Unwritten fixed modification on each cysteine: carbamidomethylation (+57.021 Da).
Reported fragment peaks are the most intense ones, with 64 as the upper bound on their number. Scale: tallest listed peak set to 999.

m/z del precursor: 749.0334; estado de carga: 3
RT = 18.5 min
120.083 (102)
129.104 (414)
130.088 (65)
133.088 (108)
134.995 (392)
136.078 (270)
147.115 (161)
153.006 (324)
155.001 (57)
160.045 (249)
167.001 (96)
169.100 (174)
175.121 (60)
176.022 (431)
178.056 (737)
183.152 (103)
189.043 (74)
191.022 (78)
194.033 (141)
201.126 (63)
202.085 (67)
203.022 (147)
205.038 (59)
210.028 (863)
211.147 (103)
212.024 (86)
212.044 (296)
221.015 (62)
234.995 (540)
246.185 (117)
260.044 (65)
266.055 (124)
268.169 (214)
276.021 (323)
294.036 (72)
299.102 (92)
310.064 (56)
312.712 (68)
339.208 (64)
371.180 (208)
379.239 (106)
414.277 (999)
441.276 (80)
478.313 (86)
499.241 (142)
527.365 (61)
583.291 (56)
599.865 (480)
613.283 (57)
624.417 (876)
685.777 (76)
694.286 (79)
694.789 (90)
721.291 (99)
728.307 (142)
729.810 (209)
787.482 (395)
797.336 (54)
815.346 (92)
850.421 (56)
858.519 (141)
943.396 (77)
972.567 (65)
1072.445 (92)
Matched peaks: y1 +K at 147.115 | y2 +V at 246.185 | y4 +PA at 414.277 | y5 +L at 527.365 | y6 +P at 624.417 | y6 2+ at 312.712 | y7 +Y at 787.482 | y8 +A at 858.519 | y9 +N at 972.567 | b3 +CPL at 371.180 | b4 +Q at 499.241 | b5 +N at 613.283 | b6 +D at 728.307 | b7 +S at 815.346 | b9 +QE at 1072.445 | y1-H2O at 129.104 | y1-NH3 at 130.088 | b7-H2O at 797.336 | int PAV at 268.169 | int PLQ at 339.208 | int PLPA at 379.239 | imm Y at 136.078
Peptide call: CPLQNDSQESNNAYPLPAVK (0.90)
Monoisotopic mass: 2244.0481 Da | Precursor error: +13.5 ppm | Bonds covered: 14 of 19 | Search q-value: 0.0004 | Protein's organism: Mus musculus | Measured neutral mass: 2244.078 Da

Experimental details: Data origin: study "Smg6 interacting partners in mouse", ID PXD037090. The biological material was derived from Mus musculus. Recorded for this sample: material: testis lysate; treatment: immunoprecipitation with anti-SMG7. Protein cleavage by trypsin. For these measurements the instrument was LTQ Orbitrap Elite and fragmentation was done by HCD.